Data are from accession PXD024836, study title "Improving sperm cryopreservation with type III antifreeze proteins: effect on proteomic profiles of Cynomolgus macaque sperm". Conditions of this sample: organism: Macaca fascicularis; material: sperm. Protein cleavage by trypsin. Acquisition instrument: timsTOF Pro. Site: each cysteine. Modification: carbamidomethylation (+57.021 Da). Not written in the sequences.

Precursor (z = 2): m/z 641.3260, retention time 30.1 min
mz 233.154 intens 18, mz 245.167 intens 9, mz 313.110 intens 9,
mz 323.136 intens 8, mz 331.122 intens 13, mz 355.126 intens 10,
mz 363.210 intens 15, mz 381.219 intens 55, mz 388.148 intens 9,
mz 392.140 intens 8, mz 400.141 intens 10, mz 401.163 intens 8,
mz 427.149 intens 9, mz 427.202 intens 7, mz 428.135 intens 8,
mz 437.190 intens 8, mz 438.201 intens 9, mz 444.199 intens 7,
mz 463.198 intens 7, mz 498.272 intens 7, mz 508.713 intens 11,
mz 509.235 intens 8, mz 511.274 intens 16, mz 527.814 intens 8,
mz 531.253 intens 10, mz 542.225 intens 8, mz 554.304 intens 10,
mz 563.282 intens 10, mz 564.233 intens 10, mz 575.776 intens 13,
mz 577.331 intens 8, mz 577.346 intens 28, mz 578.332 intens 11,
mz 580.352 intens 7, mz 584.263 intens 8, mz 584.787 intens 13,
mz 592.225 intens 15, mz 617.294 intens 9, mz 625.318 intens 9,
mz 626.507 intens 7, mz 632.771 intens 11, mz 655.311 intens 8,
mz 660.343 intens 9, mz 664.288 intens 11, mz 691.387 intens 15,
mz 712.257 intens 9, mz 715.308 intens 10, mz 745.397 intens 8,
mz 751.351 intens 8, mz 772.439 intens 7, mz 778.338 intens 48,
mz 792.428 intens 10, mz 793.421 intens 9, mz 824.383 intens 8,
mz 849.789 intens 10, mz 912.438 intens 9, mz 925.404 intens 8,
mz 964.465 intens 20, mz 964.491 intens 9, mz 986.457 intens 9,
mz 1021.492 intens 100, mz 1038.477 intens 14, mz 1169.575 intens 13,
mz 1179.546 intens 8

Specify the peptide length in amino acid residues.
Number of residues: 12.

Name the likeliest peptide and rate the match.
LFGGDTNPVHPK, 99%

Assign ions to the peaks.
313.110 → DTN-H2O internal
331.122 → DTN internal
363.210 → y3-H2O
381.219 → y3
575.776 → y11-H2O++
577.346 → y5
584.787 → y11++
691.387 → y6
792.428 → y7
964.491 → y9
1021.492 → y10
1038.477 → b10

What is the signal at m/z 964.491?
Peak m/z 964.491 -> y9: the last 9 residues (GDTNPVHPK), charge 1+.

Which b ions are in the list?
b10.

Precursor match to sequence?
The mass error is -10.8 ppm, as the calculated m/z is 641.3329.

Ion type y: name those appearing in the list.
y3, y5, y6, y7, y9, y10 and y11.